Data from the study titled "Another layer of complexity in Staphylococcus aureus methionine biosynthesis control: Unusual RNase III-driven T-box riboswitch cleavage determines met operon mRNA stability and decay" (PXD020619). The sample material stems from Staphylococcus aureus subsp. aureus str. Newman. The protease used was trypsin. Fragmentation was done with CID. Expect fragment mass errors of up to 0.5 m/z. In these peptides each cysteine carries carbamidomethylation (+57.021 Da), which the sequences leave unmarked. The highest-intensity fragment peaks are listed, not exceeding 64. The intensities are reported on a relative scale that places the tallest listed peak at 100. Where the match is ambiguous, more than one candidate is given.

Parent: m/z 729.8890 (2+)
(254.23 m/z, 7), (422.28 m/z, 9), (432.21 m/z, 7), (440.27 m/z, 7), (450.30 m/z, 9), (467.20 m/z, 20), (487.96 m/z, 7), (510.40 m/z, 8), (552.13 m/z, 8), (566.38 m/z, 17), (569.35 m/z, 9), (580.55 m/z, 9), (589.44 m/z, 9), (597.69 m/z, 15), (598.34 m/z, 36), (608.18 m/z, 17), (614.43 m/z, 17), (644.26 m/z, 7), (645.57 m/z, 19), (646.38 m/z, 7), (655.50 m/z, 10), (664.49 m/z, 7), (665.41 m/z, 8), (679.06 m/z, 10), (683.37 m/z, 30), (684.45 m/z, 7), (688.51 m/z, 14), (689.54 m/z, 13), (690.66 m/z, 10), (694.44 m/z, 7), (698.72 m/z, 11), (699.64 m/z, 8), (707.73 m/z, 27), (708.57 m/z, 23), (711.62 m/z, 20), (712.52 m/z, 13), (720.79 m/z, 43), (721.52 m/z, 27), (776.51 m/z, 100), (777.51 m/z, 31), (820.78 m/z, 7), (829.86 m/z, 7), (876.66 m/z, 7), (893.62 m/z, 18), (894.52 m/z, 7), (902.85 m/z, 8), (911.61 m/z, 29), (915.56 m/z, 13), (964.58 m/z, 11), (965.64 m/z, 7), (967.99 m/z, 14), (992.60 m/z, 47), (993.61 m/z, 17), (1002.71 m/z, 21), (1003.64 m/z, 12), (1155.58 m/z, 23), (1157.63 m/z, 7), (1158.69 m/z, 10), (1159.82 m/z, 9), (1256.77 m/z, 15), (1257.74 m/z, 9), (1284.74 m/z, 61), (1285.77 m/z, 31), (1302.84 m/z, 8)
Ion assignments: 467.20 -> y3 +YER, 566.38 -> y4 +V, 776.51 -> y6 +PI, 589.44 -> y10++, 440.27 -> b5, 683.37 -> b7 +SR, 893.62 -> b9 +PI, 992.60 -> b10 +V, 1155.58 -> b11 +Y, 1284.74 -> b12 +E, 450.30 -> y3-NH3, 915.56 -> y7-NH3, 580.55 -> y10-H2O++, 422.28 -> b5-H2O, 665.41 -> b7-H2O, 876.66 -> b9-NH3, 254.23 -> a3, 964.58 -> a10, 720.79 -> precursor-H2O++, 684.45 -> b7 13C, 777.51 -> y6 13C, 894.52 -> b9 13C, 993.61 -> b10 13C, 1285.77 -> b12 13C
Sequences that fit:
1. (pyro)-QGIGTSRPIVYER	99%
Intensity explained: 51%; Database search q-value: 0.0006; Measured neutral mass: 1457.763 Da; Order taken from the database: Q1-I3, G4-T5, S6-R7, P8-I9